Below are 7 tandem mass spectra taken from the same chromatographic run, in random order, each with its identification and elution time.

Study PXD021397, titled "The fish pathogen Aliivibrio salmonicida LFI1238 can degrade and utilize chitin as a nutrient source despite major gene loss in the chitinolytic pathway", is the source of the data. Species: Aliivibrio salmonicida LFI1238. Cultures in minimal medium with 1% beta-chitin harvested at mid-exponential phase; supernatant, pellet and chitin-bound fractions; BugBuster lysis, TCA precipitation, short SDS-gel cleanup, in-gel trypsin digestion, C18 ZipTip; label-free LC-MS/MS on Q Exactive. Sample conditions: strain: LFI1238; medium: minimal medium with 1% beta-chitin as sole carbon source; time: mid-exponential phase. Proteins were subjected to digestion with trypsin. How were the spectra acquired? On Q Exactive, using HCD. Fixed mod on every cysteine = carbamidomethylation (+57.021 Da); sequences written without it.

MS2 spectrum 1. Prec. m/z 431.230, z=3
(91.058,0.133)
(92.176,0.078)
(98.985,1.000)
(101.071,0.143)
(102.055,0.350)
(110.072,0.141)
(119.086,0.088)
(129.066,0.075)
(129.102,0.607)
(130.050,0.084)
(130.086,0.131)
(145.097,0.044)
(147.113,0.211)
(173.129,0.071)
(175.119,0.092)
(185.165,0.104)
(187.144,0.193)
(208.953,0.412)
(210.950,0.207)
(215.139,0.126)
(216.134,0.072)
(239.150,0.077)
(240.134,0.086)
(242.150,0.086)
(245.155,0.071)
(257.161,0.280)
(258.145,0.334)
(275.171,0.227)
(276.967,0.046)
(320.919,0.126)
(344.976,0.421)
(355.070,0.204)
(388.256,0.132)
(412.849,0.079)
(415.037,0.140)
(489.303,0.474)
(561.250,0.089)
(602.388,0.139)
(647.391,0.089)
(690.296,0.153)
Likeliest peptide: SKEDTEITIQK
P(correct): 99%
Marked peaks:
- 129.102: y1-H2O
- 489.303: y4
- 102.055: E immonium
- 258.145: y2-NH3
- 257.161: y2-H2O
- 275.171: y2
- 147.113: y1
- 690.296: b6
- 101.071: Q immonium
- 602.388: y5
- 388.256: y3
- 130.086: y1-NH3
- 561.250: b5
- 216.134: b2
- 245.155: y4(2+)
tR = 13.6 min

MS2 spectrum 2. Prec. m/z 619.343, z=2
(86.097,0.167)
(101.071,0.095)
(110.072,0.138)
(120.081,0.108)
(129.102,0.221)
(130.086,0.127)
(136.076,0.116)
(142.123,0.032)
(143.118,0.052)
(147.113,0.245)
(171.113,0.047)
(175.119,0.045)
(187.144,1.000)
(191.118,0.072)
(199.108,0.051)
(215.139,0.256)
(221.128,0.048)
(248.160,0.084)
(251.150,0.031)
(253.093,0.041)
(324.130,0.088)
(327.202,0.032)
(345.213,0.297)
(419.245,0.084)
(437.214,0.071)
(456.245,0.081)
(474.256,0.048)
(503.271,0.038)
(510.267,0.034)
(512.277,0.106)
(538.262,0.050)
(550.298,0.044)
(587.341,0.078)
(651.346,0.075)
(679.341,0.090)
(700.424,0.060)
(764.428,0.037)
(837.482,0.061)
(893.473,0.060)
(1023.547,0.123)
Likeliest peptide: TIADHLIEPTK
P(correct): 99%
Marked peaks:
- 187.144: a2
- 345.213: y3
- 215.139: b2
- 147.113: y1
- 129.102: y1-H2O
- 86.097: L/I immonium
- 110.072: H immonium
- 130.086: y1-NH3
- 1023.547: y9
- 512.277: y9(2+)
- 324.130: int ADH
- 419.245: y7(2+)
- 248.160: y2
- 456.245: y4-H2O
- 587.341: y5
- 651.346: b6
- 437.214: int IADH
- 837.482: y7
- 893.473: b8
- 700.424: y6
- 199.108: int PT
- 538.262: b5
- 474.256: y4
- 171.113: int PT-CO
- 253.093: int DH
- 503.271: y9-H2O(2+)
- 764.428: b7
- 510.267: a5
- 327.202: y3-H2O
- 251.150: int HL
tR = 20.9 min

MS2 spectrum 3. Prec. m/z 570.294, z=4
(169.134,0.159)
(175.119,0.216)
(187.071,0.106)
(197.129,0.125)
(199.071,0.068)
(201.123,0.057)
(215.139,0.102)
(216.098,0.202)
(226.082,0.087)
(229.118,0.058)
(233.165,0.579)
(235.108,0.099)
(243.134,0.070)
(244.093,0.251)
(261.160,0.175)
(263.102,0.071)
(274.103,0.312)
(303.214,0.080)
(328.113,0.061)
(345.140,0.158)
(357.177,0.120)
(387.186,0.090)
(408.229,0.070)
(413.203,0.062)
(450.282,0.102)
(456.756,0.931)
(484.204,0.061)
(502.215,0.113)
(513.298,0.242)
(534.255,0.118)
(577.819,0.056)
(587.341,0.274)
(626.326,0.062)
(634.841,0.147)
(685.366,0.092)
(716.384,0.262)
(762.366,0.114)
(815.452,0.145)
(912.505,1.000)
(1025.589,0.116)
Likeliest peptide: FLSGELDFTNELPVEHFKR
P(correct): 99%
Marked peaks:
- 912.505: y7
- 456.756: y7(2+)
- 233.165: a2
- 274.103: int SGE
- 587.341: y4
- 716.384: y5
- 244.093: int NE
- 513.298: y8(2+)
- 175.119: y1
- 216.098: int TN
- 261.160: b2
- 169.134: int PV-CO
- 345.140: int TNE
- 634.841: y10(2+)
- 815.452: y6
- 197.129: int PV
- 357.177: int NEL
- 534.255: b5
- 1025.589: y8
- 762.366: b7
- 187.071: int GE
- 215.139: int EL-CO
- 450.282: y3
- 235.108: int DF-CO
- 685.366: y11(2+)
- 387.186: int LSGE
- 226.082: int NE-H2O
- 303.214: y2
- 263.102: int DF
- 243.134: int EL
- 408.229: y6(2+)
- 626.326: y10-NH3(2+)
- 229.118: int LD
- 201.123: int LS
- 577.819: y9(2+)
tR = 42.1 min

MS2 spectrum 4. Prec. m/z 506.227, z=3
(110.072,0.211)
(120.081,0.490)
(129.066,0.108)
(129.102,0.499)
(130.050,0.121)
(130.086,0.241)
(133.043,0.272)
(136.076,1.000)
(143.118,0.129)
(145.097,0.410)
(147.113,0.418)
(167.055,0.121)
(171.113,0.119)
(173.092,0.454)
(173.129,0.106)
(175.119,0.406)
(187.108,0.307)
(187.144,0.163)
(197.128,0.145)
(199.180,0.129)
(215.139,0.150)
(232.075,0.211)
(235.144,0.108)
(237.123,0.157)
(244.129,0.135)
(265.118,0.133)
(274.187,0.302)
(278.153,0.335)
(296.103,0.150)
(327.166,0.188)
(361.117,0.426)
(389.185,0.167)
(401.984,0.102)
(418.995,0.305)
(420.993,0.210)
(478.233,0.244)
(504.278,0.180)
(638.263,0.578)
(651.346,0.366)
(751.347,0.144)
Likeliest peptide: TAATYEEICAEMK
P(correct): 99%
Marked peaks:
- 136.076: Y immonium
- 638.263: y5
- 129.102: y1-H2O
- 173.092: b2
- 361.117: int CAE
- 147.113: y1
- 145.097: a2
- 278.153: y2
- 133.043: C(cam) immonium
- 478.233: y4
- 130.086: y1-NH3
- 232.075: int CA
- 327.166: b4-H2O
- 389.185: y3-H2O
- 237.123: int TY-CO
- 751.347: y6
- 244.129: b3
- 265.118: int TY
tR = 27.6 min

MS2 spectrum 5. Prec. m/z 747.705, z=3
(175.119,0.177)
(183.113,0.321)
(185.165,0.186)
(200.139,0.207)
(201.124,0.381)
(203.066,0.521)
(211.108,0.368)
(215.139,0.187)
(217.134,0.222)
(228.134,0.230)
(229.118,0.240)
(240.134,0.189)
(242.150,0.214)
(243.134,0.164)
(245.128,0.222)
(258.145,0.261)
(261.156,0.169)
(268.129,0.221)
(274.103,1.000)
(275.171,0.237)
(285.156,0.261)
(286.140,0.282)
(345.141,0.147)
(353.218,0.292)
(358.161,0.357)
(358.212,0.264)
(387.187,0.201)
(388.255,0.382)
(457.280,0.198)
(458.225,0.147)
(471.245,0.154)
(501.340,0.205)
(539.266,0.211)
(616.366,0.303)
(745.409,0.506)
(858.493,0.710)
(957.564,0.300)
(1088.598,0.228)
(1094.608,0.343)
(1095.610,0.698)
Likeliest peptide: SDALASDSATSFMVIEDILQK
P(correct): 99%
Marked peaks:
- 274.103: b3
- 858.493: y7
- 203.066: b2
- 745.409: y6
- 388.255: y3
- 201.124: int DI-CO
- 358.161: int IED
- 616.366: y5
- 957.564: y8
- 258.145: y2-NH3
- 229.118: int DI
- 275.171: y2
- 1088.598: y9
- 242.150: int LQ
- 501.340: y4
- 387.187: b4
- 215.139: int IE-CO
- 243.134: int IE
- 471.245: int IEDI
- 458.225: b5
tR = 65.7 min

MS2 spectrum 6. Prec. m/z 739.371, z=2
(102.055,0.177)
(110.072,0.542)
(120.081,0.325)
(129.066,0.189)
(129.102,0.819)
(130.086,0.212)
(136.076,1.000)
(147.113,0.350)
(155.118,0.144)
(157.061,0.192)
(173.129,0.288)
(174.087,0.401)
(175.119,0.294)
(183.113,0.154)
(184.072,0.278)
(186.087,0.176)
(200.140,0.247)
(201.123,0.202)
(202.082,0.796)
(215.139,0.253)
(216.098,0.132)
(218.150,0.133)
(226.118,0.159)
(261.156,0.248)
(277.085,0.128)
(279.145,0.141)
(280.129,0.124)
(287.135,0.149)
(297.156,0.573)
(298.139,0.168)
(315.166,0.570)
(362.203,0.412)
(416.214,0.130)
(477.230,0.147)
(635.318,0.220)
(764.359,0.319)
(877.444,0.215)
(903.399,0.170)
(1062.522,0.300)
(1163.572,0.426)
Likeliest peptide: NSITGQIECLTNK
P(correct): 99%
Marked peaks:
- 129.102: y1-H2O
- 202.082: b2
- 297.156: b3-H2O
- 315.166: b3
- 1163.572: y10
- 362.203: y3
- 174.087: a2
- 147.113: y1
- 764.359: y6
- 1062.522: y9
- 173.129: int SI-CO
- 184.072: b2-H2O
- 215.139: int IT
- 261.156: y2
- 635.318: y5
- 877.444: y7
- 130.086: y1-NH3
- 201.123: int SI
- 102.055: E immonium
- 186.087: int GQ
- 298.139: b3-NH3
- 183.113: int SI-H2O
- 287.135: int TGQ
- 216.098: int TN
- 416.214: b4
tR = 30.0 min

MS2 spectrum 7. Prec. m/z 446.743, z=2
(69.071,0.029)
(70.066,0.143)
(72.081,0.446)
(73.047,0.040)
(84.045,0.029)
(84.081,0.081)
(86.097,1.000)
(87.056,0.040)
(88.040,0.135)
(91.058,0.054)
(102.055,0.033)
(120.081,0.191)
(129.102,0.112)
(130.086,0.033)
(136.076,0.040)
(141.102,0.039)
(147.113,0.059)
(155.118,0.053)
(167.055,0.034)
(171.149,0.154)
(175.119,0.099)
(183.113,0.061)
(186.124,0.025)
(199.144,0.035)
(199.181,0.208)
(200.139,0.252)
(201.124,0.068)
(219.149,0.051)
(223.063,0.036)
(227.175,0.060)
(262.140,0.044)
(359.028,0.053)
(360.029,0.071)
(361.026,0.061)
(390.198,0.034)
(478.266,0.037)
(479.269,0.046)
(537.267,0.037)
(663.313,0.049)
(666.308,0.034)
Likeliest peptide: ILEFGADK
P(correct): 99%
Marked peaks:
- 86.097: L/I immonium
- 199.181: a2
- 120.081: F immonium
- 88.040: D immonium
- 129.102: y1-H2O
- 84.081: K-NH3 immonium
- 227.175: b2
- 147.113: y1
- 262.140: y2
- 537.267: y5
- 390.198: y4
- 666.308: y6
- 102.055: E immonium
- 130.086: y1-NH3
- 84.045: E-H2O immonium
tR = 24.0 min